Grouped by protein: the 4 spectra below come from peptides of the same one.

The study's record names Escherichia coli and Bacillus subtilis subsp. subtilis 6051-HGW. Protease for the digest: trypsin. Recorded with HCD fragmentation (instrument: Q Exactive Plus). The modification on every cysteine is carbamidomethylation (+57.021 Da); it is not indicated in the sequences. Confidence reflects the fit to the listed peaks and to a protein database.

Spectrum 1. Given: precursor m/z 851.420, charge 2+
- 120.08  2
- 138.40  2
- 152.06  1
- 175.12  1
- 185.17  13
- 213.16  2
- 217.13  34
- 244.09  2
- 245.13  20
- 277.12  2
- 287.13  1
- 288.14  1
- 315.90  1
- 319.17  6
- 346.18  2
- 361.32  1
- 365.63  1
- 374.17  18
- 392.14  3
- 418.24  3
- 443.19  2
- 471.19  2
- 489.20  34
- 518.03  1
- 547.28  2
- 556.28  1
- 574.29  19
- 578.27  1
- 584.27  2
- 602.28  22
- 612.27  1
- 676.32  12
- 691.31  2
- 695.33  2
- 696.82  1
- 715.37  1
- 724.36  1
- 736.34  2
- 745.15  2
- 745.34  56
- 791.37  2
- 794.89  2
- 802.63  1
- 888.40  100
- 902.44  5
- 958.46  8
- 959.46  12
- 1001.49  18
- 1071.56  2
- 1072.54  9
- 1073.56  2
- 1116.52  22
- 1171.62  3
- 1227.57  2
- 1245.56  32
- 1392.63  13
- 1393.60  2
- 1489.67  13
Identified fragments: 175.12 -> y1; 319.17 -> y3; 418.24 -> y4; 547.28 -> y5; 676.32 -> y6; 888.40 -> y8; 1001.49 -> y9; 1116.52 -> y10; 1245.56 -> y11; 1392.63 -> y12; 696.82 -> y12 2+; 1489.67 -> y13; 745.34 -> y13 2+; 794.89 -> y14 2+; 213.16 -> b2; 245.13 -> y2-NH3; 736.34 -> y13-H2O 2+; 185.17 -> a2; 277.12 -> FE internal; 374.17 -> PFE internal; 392.14 -> FED internal; 489.20 -> PFED internal; 602.28 -> PFEDL internal; 120.08 -> immonium F
Sequence: LVPFEDLPDEEVGSR - confident, 99%

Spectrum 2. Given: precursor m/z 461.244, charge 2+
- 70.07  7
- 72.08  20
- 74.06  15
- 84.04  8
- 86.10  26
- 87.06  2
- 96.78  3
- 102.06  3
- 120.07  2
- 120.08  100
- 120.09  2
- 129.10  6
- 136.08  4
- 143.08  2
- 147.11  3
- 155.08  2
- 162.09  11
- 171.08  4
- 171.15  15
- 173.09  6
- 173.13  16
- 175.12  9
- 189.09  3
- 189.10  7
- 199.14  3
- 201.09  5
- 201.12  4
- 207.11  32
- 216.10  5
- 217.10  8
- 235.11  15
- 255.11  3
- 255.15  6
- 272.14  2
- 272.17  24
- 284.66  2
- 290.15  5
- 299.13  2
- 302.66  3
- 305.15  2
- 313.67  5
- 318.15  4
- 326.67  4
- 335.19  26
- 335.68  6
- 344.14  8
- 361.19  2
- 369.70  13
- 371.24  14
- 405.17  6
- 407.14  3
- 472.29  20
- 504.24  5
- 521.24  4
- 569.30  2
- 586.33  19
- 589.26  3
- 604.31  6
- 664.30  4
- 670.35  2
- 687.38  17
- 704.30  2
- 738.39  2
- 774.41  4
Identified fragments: 175.12 -> y1; 272.17 -> y2; 371.24 -> y3; 472.29 -> y4; 586.33 -> y5; 687.38 -> y6; 774.41 -> y7; 235.11 -> b2; 255.15 -> y2-NH3; 569.30 -> y5-NH3; 284.66 -> y5-H2O 2+; 670.35 -> y6-NH3; 335.19 -> y6-H2O 2+; 335.68 -> y6-NH3 2+; 217.10 -> b2-H2O; 318.15 -> b3-H2O; 207.11 -> a2; 171.08 -> ST-H2O internal; 173.13 -> TV-CO internal; 189.09 -> ST internal; 201.12 -> TV internal; 216.10 -> TN internal; 70.07 -> immonium P; 72.08 -> immonium V; 74.06 -> immonium T; 87.06 -> immonium N; 120.08 -> immonium F
Sequence: FSTNTVPR - confident, 99%

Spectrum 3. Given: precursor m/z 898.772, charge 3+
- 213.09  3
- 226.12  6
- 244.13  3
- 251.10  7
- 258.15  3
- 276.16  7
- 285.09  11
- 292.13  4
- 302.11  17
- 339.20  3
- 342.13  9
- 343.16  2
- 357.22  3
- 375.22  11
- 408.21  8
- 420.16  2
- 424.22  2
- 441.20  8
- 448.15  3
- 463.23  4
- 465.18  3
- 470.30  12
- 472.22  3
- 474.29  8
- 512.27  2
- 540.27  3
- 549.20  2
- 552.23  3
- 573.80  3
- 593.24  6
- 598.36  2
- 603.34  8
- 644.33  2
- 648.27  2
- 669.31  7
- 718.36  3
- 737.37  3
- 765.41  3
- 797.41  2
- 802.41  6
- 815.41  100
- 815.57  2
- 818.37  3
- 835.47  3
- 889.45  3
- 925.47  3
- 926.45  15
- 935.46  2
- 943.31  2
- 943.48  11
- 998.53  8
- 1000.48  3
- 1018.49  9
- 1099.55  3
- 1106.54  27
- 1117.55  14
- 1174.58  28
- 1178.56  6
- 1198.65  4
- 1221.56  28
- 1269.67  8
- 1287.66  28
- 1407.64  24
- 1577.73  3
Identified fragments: 276.16 -> y2; 375.22 -> y3; 474.29 -> y4; 603.34 -> y5; 718.36 -> y6; 815.41 -> y7; 408.21 -> y7 2+; 943.48 -> y8; 1106.54 -> y9; 1221.56 -> y10; 1407.64 -> y11; 244.13 -> b2; 357.22 -> b3; 470.30 -> b4; 802.41 -> b7; 889.45 -> b8; 1018.49 -> b9; 1117.55 -> b10; 1174.58 -> b11; 1287.66 -> b12; 644.33 -> b12 2+; 737.37 -> b13 2+; 258.15 -> y2-H2O; 797.41 -> y7-H2O; 925.47 -> y8-H2O; 926.45 -> y8-NH3; 463.23 -> y8-H2O 2+; 226.12 -> b2-H2O; 339.20 -> b3-H2O; 1000.48 -> b9-H2O; 1099.55 -> b10-H2O; 213.09 -> PD internal; 292.13 -> YQ internal; 302.11 -> WD internal; 342.13 -> PDE internal; 420.16 -> TCAS internal; 441.20 -> PDEV internal; 448.15 -> CASE internal; 465.18 -> WDY internal; 472.22 -> GIWD internal; 540.27 -> PDEVV internal; 593.24 -> WDYQ internal; 669.31 -> PDEVVE internal
Sequence: DKLITCASEVGIWDYQPDEVVEK - confident, 99%
Another precursor seems to contribute: INDWASIYGVVGVGYGK (2+, m/z 899.46): 343.16 -> b3; 424.22 -> y4; 835.47 -> y9; 998.53 -> y10; 1198.65 -> y12

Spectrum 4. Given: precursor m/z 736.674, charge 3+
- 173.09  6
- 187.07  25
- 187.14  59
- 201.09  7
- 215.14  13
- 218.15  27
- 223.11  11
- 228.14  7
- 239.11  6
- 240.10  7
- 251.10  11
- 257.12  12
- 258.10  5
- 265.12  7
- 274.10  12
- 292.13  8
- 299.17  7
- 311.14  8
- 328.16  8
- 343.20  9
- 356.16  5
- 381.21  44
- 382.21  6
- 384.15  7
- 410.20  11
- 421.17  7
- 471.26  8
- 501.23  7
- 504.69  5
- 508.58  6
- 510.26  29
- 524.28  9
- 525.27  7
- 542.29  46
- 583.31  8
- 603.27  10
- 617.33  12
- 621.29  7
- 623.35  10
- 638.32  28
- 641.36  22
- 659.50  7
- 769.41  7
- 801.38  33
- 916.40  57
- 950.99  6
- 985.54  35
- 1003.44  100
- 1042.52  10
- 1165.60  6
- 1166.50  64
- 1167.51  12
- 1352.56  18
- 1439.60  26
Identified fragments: 218.15 -> y2; 381.21 -> y3; 510.26 -> y4; 638.32 -> y5; 801.38 -> y6; 916.40 -> y7; 1003.44 -> y8; 1166.50 -> y9; 1352.56 -> y11; 1439.60 -> y12; 215.14 -> b2; 343.20 -> b3; 471.26 -> b4; 542.29 -> b5; 641.36 -> b6; 769.41 -> b7; 1042.52 -> b10; 621.29 -> y5-NH3; 524.28 -> b5-H2O; 525.27 -> b5-NH3; 623.35 -> b6-H2O; 187.14 -> a2; 187.07 -> GE internal; 223.11 -> YS-CO internal; 228.14 -> VQ internal; 251.10 -> YS internal; 257.12 -> QQ internal; 274.10 -> SGE internal; 292.13 -> YQ internal; 299.17 -> QAV internal; 328.16 -> QQA internal; 421.17 -> YQE internal
Sequence: TLQQAVQSGEYSDYQEYAK - confident, 99%

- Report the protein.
  Glutamate synthase [NADPH] large chain (gltB, P09831, Escherichia coli).

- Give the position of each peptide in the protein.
  FSTNTVPR (218-225), DKLITCASEVGIWDYQPDEVVEK (366-388), LVPFEDLPDEEVGSR (433-447), TLQQAVQSGEYSDYQEYAK (802-820).

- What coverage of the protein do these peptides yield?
  4%, that is 65 of 1486 residues.